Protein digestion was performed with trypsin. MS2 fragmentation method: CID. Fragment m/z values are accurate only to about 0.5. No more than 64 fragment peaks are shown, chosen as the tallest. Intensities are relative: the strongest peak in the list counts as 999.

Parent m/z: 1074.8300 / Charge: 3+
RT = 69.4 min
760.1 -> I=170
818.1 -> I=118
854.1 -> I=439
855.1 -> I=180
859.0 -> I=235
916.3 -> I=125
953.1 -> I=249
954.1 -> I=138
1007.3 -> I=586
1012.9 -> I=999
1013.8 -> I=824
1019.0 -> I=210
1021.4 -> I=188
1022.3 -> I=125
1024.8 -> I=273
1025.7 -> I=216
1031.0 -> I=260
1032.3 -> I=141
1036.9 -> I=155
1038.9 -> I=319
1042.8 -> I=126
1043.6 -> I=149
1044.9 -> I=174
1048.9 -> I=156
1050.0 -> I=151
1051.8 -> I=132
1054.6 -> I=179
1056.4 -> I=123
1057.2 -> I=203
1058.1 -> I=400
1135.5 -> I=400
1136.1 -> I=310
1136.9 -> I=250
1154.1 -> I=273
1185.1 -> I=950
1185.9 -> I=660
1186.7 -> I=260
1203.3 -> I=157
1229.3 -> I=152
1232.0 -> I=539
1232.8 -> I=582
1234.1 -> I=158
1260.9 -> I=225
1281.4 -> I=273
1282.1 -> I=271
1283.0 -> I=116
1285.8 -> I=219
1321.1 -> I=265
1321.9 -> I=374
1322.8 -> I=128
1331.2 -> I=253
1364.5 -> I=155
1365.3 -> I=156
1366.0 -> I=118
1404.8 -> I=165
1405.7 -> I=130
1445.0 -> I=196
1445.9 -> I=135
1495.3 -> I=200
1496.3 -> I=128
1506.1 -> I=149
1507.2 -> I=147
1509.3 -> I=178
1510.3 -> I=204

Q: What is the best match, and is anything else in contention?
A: DAPMFVVGVNEHEYKPDLDIVSNASC(cam)TTN (confidence 99%)

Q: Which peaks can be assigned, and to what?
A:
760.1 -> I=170 b(7)
818.1 -> I=118 y(15)^2
854.1 -> I=439 y(8)
855.1 -> I=180 y(8) isotope
859.0 -> I=235 b(15)^2
916.3 -> I=125 b(9)
953.1 -> I=249 y(9)
954.1 -> I=138 y(9) isotope
1007.3 -> I=586 ?
1012.9 -> I=999 ?
1013.8 -> I=824 ?
1019.0 -> I=210 ?
1021.4 -> I=188 b(18)^2
1022.3 -> I=125 ?
1024.8 -> I=273 ?
1025.7 -> I=216 ?
1031.0 -> I=260 ?
1032.3 -> I=141 y(18)^2
1036.9 -> I=155 ?
1038.9 -> I=319 ?
1042.8 -> I=126 ?
1043.6 -> I=149 ?
1044.9 -> I=174 ?
1048.9 -> I=156 ?
1050.0 -> I=151 ?
1051.8 -> I=132 ?
1054.6 -> I=179 ?
1056.4 -> I=123 ?
1057.2 -> I=203 ?
1058.1 -> I=400 ?
1135.5 -> I=400 b(20)^2
1136.1 -> I=310 ?
1136.9 -> I=250 ?
1154.1 -> I=273 y(20)^2
1185.1 -> I=950 b(21)^2
1185.9 -> I=660 ?
1186.7 -> I=260 ?
1203.3 -> I=157 y(21)^2
1229.3 -> I=152 ?
1232.0 -> I=539 y(22)^2
1232.8 -> I=582 ?
1234.1 -> I=158 ?
1260.9 -> I=225 ?
1281.4 -> I=273 y(23)^2
1282.1 -> I=271 ?
1283.0 -> I=116 ?
1285.8 -> I=219 ?
1321.1 -> I=265 b(24)^2
1321.9 -> I=374 ?
1322.8 -> I=128 ?
1331.2 -> I=253 y(24)^2
1364.5 -> I=155 b(25)^2
1365.3 -> I=156 ?
1366.0 -> I=118 ?
1404.8 -> I=165 y(25)^2
1405.7 -> I=130 ?
1445.0 -> I=196 ?
1445.9 -> I=135 ?
1495.3 -> I=200 b(27)^2
1496.3 -> I=128 ?
1506.1 -> I=149 ?
1507.2 -> I=147 ?
1509.3 -> I=178 ?
1510.3 -> I=204 ?

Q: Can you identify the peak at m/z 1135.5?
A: Ion b(20)^2 is the peak at m/z 1135.5: the first 20 residues (DAPMFVVGVNEHEYKPDLDI), charge 2+.

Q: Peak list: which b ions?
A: b7, b9, b15, b18, b20, b21, b24, b25 and b27.

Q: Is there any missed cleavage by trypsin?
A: It has none.

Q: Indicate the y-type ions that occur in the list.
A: y8, y9, y15, y18, y20, y21, y22, y23, y24 and y25.